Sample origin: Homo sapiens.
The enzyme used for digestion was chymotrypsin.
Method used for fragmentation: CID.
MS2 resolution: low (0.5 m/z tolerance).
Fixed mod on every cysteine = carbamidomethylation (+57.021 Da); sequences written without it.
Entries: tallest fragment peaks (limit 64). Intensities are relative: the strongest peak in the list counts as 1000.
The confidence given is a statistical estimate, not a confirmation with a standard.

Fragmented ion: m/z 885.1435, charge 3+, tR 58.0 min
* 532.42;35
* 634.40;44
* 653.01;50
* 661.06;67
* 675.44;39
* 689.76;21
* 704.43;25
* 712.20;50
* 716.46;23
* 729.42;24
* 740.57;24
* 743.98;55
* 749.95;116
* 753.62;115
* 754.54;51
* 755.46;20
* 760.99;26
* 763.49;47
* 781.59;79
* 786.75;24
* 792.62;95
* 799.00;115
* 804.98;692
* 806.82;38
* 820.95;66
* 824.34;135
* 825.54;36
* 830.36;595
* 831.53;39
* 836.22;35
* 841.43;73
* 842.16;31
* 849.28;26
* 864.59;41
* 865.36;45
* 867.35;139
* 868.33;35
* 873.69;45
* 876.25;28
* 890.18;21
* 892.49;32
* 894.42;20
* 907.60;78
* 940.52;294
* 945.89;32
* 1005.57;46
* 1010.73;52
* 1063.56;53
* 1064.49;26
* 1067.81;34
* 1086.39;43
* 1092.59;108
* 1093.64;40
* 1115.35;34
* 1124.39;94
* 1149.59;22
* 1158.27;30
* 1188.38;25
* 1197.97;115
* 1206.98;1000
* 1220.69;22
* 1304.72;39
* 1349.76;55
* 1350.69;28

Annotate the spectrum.
634.40 [y5]; 763.49 [y6]; 892.49 [y7]; 1005.57 [y8]; 1092.59 [y9]; 1220.69 [y10]; 1349.76 [y11]; 675.44 [y11++]; 753.62 [y19+++]; 1158.27 [y20++]; 1206.98 [y21++]; 804.98 [y21+++]; 864.59 [b8]; 1304.72 [b12]; 653.01 [b12++]; 781.59 [b14++]; 1124.39 [b20++]; 749.95 [b20+++]; 792.62 [b21+++]; 830.36 [b22+++]; 1197.97 [y21-H2O++ or y21-NH3++]; 1093.64 [y9 iso1]; 1350.69 [y11 iso1]

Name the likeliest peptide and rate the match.
LQPGSPRKPPMDEKSLEEARKIF [99%]

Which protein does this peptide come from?
Glutathione S-transferase A1 (GSTA1, P08263), residues 198 to 220.

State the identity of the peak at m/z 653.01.
What appears at m/z 653.01 is b12++, namely the first 12 residues (LQPGSPRKPPMD), charge 2+.

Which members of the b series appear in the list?
b8, b12, b14, b20, b21 and b22.